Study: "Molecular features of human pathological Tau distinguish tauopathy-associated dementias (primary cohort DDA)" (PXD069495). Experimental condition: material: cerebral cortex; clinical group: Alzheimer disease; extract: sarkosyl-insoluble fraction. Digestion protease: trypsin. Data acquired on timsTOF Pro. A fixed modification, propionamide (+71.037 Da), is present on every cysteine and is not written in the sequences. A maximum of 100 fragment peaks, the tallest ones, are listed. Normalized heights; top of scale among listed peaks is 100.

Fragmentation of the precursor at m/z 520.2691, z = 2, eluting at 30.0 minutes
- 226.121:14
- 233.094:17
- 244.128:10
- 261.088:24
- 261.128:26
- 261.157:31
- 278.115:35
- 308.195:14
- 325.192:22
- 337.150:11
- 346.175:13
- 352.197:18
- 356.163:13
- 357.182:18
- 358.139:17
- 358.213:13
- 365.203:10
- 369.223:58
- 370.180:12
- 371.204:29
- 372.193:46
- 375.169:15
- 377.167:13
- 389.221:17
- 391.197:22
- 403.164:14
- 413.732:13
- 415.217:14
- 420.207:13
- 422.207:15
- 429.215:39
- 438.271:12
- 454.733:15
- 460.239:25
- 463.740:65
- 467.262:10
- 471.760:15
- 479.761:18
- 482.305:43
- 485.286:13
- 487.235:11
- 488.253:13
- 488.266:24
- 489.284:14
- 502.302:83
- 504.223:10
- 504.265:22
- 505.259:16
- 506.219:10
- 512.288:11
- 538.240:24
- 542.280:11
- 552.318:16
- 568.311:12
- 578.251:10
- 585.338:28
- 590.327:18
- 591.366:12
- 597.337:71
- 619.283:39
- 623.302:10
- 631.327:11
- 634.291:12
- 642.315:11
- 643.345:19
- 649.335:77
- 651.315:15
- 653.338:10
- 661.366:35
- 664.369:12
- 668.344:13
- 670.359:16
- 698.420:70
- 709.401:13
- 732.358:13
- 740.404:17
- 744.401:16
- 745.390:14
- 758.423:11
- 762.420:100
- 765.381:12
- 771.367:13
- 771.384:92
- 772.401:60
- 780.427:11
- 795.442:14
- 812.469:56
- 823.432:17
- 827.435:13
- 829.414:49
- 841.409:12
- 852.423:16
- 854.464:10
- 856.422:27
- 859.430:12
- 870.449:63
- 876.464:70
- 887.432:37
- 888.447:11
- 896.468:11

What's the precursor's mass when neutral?
With 1.00728 as the proton mass, (m/z − 1.00728) × 2 = 1038.524 Da.

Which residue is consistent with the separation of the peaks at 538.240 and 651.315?
The residue mass of leucine or isoleucine (L/I) is 113.084, which matches the gap of 113.075.

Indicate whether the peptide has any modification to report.
Yes (oxidation on M4).

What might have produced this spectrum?
YNLM[Oxidation]IQNK - 99%

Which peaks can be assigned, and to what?
244.128	y2-NH3
261.088	b2-NH3
261.157	y2
278.115	b2
371.204	y3-H2O
372.193	y3-NH3
375.169	internal NLM[Oxidation]
389.221	y3
391.197	b3
488.253	internal NLM[Oxidation]I
488.266	precursor-CH4SO^2+
502.302	y4
538.240	b4
585.338	y5-CH4SO
634.291	b5-NH3
649.335	y5
651.315	b5
698.420	y6-CH4SO
745.390	y6-NH3
762.420	y6
812.469	y7-CH4SO
859.430	y7-NH3
876.464	y7

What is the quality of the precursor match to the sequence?
The deviation from the calculated m/z of 520.2657 is +6.6 ppm.